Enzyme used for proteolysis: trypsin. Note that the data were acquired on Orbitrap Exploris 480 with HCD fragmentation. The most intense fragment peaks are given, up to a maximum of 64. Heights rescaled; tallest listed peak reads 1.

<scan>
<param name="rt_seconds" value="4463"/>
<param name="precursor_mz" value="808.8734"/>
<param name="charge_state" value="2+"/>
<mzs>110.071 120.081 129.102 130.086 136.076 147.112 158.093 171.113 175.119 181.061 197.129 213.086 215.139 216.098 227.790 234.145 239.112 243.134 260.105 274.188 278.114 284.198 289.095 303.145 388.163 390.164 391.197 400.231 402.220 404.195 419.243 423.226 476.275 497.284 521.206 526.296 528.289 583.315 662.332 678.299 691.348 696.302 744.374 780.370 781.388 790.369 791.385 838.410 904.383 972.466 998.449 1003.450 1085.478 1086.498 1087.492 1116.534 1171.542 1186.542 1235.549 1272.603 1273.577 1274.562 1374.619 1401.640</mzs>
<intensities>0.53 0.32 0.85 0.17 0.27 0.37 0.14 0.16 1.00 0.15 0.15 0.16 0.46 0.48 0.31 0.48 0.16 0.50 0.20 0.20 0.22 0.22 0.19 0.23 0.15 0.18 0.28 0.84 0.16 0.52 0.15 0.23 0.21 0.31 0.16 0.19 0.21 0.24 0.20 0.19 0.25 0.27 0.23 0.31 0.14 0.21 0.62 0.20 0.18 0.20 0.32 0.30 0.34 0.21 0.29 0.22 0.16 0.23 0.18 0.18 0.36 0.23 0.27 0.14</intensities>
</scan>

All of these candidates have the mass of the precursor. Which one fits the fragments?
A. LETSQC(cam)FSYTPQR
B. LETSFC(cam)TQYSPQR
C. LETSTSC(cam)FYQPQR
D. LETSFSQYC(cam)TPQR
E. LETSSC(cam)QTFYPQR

The answer is C, LETSTSC(cam)FYQPQR.

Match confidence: 0.99
Explained peaks:
120.081 → imm F
136.076 → imm Y
158.093 → y1-NH3
175.119 → y1
215.139 → a2
243.134 → b2
400.231 → y3
528.289 → y4
691.348 → y5
838.410 → y6
998.449 → y7
1085.478 → y8
1186.542 → y9
1273.577 → y10
1374.619 → y11